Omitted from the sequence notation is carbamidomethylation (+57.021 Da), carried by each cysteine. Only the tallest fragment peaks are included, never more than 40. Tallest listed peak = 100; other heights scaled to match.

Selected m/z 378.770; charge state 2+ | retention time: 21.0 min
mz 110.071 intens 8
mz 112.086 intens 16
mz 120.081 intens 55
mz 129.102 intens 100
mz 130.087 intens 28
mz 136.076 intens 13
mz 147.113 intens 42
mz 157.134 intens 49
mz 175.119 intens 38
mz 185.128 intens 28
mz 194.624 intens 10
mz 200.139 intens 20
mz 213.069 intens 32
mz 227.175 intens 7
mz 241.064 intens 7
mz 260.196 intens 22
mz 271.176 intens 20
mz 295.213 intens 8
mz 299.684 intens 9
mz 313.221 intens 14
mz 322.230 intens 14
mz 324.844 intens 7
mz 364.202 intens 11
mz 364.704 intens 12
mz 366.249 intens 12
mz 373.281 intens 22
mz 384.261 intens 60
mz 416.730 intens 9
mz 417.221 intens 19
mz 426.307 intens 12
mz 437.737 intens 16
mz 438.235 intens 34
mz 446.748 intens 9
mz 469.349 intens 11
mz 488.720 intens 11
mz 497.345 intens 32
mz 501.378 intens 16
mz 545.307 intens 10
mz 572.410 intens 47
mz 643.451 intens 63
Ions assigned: 147.113 y1, 260.196 y2, 373.281 y3, 501.378 y4, 572.410 y5, 643.451 y6, 322.230 y6²⁺, 185.128 b2, 384.261 b4, 497.345 b5, 129.102 y1-H2O, 130.087 y1-NH3, 366.249 b4-H2O, 157.134 a2, 469.349 a5, 200.139 internal AK, 227.175 internal II, 271.176 internal AAK, 313.221 internal AKI, 426.307 internal AKII
What it could be:
* LAAKIIK [0.99]
Formula: C36H69N9O8; Intensity explained: 65%; Bond coverage: 6 of 6; Residues whose order the peaks leave open: none

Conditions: Peptides were fragmented with HCD. No biological sample was used; the peptides were synthesised.